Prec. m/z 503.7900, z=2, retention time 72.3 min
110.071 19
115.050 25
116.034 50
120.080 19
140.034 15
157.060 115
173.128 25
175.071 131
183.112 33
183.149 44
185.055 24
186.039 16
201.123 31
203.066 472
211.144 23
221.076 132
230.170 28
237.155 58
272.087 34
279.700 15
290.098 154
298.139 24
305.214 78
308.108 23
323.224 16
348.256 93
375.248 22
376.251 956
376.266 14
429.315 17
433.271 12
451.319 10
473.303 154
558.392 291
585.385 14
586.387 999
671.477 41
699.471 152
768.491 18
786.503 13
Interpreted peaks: y2 +DS 221.076; y3 +S 308.108; b1 +[TMTpro]-A 376.251; b2 +P 473.303; b3 +I 586.387; b4 +L 699.471; b5 +S 786.503; y2-H2O 203.066; y3-H2O 290.098; b5-H2O 768.491; a1 348.256; a3 558.392; a4 671.477; LS-CO internal 173.128; LS-H2O internal 183.112; PI-CO internal 183.149; LS internal 201.123; PI internal 211.144; whole tag 305.214
Top candidate: [TMTpro]-APILSDS
Probability correct: 95%
Mods: a TMTpro tag on the N-terminus | Precursor error: -1.3 ppm | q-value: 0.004 | Order taken from the database: D6-S7

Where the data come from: organism=Homo sapiens. Proteolytic enzyme: trypsin. Run on Orbitrap Exploris 480, fragmented with HCD.